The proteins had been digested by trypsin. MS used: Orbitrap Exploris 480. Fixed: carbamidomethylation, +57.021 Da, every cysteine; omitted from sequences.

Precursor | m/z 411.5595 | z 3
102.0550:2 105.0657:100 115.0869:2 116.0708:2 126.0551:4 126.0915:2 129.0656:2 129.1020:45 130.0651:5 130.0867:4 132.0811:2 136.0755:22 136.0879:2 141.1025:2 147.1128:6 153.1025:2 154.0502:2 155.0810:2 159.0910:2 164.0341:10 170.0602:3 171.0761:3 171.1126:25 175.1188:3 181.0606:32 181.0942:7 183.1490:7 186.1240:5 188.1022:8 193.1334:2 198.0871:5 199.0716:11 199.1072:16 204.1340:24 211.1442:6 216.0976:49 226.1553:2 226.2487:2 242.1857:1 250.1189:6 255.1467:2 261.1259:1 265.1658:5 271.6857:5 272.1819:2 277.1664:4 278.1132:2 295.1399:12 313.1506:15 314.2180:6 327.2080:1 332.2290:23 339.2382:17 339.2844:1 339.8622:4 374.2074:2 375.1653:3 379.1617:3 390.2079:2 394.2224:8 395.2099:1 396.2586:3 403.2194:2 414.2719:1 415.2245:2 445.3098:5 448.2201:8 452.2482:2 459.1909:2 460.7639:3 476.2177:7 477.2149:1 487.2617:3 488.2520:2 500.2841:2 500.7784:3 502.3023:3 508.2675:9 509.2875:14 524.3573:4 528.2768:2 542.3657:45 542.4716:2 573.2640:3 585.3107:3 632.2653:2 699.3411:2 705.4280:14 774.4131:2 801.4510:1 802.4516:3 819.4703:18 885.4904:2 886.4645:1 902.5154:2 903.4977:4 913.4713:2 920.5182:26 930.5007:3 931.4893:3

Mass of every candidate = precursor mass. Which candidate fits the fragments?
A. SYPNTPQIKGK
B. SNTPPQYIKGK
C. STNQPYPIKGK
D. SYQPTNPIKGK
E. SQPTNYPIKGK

The answer is E.

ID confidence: 99%
Annotated peaks:
129.1020,y1-H2O
130.0867,y1-NH3
136.0755,imm. Y
147.1128,y1
171.1126,internal PT-CO
183.1490,internal PI-CO
186.1240,y2-H2O
188.1022,a2
198.0871,b2-H2O
199.0716,b2-NH3
199.1072,internal PT
204.1340,y2
211.1442,internal PI
216.0976,b2
242.1857,internal IK
250.1189,internal NY-CO
271.6857,y5++
278.1132,internal NY
295.1399,b3-H2O
313.1506,b3
314.2180,y3-H2O
332.2290,y3
339.2382,internal PIK
339.8622,y9+++
374.2074,internal YPI
375.1653,internal NYP
379.1617,internal TNY
396.2586,internal PIKG
445.3098,y4
452.2482,y8-NH3++
460.7639,y8++
488.2520,internal NYPI
500.2841,y9-H2O++
500.7784,y9-NH3++
502.3023,internal YPIK
509.2875,y9++
542.3657,y5
573.2640,internal PTNYP
705.4280,y6
802.4516,y7-NH3
819.4703,y7
902.5154,y8-H2O
903.4977,y8-NH3
920.5182,y8